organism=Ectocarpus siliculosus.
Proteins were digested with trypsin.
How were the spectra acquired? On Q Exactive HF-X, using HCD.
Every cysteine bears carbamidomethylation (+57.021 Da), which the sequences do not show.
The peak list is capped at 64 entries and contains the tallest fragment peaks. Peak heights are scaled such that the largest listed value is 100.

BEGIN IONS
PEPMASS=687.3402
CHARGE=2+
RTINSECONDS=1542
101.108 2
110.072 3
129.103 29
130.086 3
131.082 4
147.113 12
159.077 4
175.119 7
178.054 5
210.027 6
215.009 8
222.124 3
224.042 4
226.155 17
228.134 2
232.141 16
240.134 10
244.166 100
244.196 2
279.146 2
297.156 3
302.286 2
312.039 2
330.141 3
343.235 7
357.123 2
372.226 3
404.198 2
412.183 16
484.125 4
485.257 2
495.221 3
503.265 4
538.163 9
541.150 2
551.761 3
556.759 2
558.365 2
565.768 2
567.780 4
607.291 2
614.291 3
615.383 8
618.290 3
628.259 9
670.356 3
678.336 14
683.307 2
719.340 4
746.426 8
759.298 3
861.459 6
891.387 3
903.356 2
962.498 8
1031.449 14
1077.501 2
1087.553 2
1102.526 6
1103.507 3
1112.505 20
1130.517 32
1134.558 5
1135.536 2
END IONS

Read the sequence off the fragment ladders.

The 2+ precursor ion, m/z 687.3402, has neutral mass 1372.666 Da.

y ladder from the C-terminus, baseline water + proton = 19.018:
y1 147.113: +128.095 = K
y2 244.166: +97.053 = P
y3 343.235: +99.069 = V
y5 558.365: +215.130 = possibly K + S
y6 615.383: +57.018 = G
y7 746.426: +131.043 = M
y8 861.459: +115.033 = D
y9 962.498: +101.039 = T
y11 1134.558: +172.060 = possibly D + G
Mass difference, last y ion to MH+: 239.12 = an unresolved gap

From the N-terminus, the b series, with one proton (1.007) as its origin:
b ion 240.134: +239.127 = an unresolved gap
b ion 297.156: +57.022 = G
b ion 412.183: +115.027 = D
b ion 628.259: +216.076 = possibly D + T, or E + S
b ion 759.298: +131.039 = M
b ion 903.356: +144.058 = possibly G + S
b ion 1031.449: +128.093 = K
b ion 1130.517: +99.068 = V
Last b -> MH+ - H2O (whole peptide): 225.15 = possibly K + P

Joining the ladders at b 903.356 and y 558.365: 87.04 = S

Combined: [239.127 Da]GDTDMGSKVPK. These steps give only the mass of each gap.

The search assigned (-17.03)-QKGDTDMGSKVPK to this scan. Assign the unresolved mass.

The gap of 239.127 is (-17.03)-QK, calculated 239.127.
The whole peptide comes to 1372.666 Da, against 1372.666 measured.

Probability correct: 0.99
Fragment ions: immonium K at 101.108, y1-H2O at 129.103, y1-NH3 at 130.086, y1 at 147.113, b2-H2O at 222.124, y2-H2O at 226.155, b2 at 240.134, y2 at 244.166, b3-H2O at 279.146, b3 at 297.156, y3 at 343.235, int(GSKV) at 372.226, int(MGSK) at 404.198, b4 at 412.183, b5-H2O at 495.221, b11-H2O^2+ at 556.759, y5 at 558.365, b11^2+ at 565.768, y11^2+ at 567.780, b12^2+ at 614.291, y6 at 615.383, b6 at 628.259, p-H2O^2+ at 678.336, y7 at 746.426, b7 at 759.298, y8 at 861.459, b9 at 903.356, y9 at 962.498, b10 at 1031.449, a11 at 1102.526, b11-H2O at 1112.505, b11 at 1130.517, y11 at 1134.558